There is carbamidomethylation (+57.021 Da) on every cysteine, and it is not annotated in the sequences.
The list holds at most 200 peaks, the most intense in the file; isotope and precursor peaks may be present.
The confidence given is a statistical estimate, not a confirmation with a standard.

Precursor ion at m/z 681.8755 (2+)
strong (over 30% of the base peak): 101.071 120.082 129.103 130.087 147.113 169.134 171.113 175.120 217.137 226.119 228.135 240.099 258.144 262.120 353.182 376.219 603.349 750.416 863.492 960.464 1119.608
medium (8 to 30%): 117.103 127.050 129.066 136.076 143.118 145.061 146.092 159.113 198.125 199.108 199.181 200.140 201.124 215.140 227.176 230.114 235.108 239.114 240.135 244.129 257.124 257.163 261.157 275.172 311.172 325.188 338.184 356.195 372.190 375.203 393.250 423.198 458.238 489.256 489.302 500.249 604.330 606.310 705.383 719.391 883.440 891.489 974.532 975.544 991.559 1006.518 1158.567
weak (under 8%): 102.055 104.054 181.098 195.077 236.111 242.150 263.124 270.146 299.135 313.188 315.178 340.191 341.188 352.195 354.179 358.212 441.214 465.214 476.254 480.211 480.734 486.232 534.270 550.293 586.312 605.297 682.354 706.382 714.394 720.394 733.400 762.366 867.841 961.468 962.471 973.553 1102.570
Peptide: GSVQQIFNLTQK (0.99)
Calculated monoisotopic mass: 1361.7303 Da | Error: +4.5 ppm | Intensity explained: 44% | Cleavages seen: 10 of 11 | Protein: C-terminal processing peptidase (HMPREF9195_00595, A0AA87NSE1) | Position in protein: 334-345 | Neutral mass: 1361.736 Da | Order not shown by the fragments: G1-S2
Matched peaks: 101.071 is imm. Q; 120.082 is imm. F; 127.050 is b2-H2O; 129.103 is y1-H2O; 130.087 is y1-NH3; 145.061 is b2; 147.113 is y1; 226.119 is b3-H2O; 244.129 is b3; 257.163 is y2-H2O; 258.144 is y2-NH3; 275.172 is y2; 354.179 is b4-H2O; 356.195 is VQQ internal; 358.212 is y3-H2O; 372.190 is b4; 375.203 is IFN internal; 376.219 is y3; 476.254 is FNLT internal; 489.302 is y4; 500.249 is b5; 586.312 is y5-NH3; 603.349 is y5; 733.400 is y6-NH3; 750.416 is y6; 863.492 is y7; 973.553 is y8-H2O; 974.532 is y8-NH3; 975.544 is y8-NH3 isotope; 991.559 is y8; 1102.570 is y9-NH3; 1119.608 is y9

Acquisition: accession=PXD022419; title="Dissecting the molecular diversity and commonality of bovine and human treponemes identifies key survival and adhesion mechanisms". Sample conditions: organism: Treponema sp. T19; material: cell pellet. Proteins were digested with trypsin. Acquisition instrument: Q Exactive.